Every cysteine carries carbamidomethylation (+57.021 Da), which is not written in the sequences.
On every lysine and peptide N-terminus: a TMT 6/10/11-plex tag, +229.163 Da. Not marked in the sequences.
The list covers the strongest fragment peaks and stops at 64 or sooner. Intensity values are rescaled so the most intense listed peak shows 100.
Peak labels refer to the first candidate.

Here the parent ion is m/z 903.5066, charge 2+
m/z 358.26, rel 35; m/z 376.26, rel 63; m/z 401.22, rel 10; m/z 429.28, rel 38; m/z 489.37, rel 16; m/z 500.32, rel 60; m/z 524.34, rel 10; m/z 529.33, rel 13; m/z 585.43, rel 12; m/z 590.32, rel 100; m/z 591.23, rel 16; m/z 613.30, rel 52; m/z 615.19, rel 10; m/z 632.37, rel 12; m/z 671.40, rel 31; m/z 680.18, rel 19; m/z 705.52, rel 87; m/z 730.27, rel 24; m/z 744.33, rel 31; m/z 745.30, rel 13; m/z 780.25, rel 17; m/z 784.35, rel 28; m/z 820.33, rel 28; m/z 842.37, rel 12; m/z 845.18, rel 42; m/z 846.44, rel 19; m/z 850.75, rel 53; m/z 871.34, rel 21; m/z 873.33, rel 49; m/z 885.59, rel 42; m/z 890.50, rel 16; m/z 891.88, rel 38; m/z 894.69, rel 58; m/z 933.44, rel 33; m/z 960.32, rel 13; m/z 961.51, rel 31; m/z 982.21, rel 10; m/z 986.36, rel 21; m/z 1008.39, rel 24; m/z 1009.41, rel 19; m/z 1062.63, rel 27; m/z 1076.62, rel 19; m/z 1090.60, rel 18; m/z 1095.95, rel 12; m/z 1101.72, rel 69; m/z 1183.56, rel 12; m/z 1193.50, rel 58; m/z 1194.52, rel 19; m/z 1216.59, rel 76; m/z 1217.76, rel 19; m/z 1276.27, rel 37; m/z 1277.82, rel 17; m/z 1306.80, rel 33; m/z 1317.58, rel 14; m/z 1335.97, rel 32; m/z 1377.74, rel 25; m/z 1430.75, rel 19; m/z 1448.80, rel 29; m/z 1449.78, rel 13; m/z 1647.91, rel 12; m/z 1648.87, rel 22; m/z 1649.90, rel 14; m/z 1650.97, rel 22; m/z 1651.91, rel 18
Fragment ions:
b(1) 358.26
y(1) 376.26
a(2) 401.22
b(2) 429.28
y(2) 489.37
b(3) 500.32
a(4) 585.43
y(3) 590.32
y(3) iso1 591.23
b(4) 613.30
y(4) 705.52
b(5) 744.33
b(5) iso1 745.30
y(5) 820.33
b(6) 873.33
precursor-H2O^2 894.69
y(6) 933.44
b(7) 986.36
y(7) 1062.63
b(8) 1101.72
y(8) 1193.50
y(8) iso1 1194.52
b(9) 1216.59
b(9) iso1 1217.76
y(9) 1306.80
b(10) 1317.58
y(10) 1377.74
b(11) 1430.75
y(11) 1448.80
y(11) iso1 1449.78
Peptide call: QAAIMELDDTLK
Probability correct: 0.99
Modifications: only the fixed ones; Elemental formula: C73[13C]8H138N16[15N]2O25S; Monoisotopic mass: 1805.0010 Da; Precursor error: -1.3 ppm; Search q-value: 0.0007; Peptide ends: one end was not made by the enzyme; Order not shown by the fragments: none

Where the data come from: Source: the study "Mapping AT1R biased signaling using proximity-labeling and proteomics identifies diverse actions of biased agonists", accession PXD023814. Taxonomy: Homo sapiens. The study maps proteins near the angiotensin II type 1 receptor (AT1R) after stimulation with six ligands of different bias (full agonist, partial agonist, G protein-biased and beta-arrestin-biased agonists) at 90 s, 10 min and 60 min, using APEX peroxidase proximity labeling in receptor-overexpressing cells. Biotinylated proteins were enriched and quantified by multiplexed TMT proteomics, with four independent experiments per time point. Sample conditions: material: cells (streptavidin-enriched proximity-labeled proteins); genotype: doxycycline-inducible AT1R-APEX overexpression; extract: biotin-streptavidin enrichment; method: TMT multiplexed labeling, Orbitrap. The digest was prepared with trypsin. Precursor fragmentation: CID. Fragment m/z values are accurate only to about 0.5.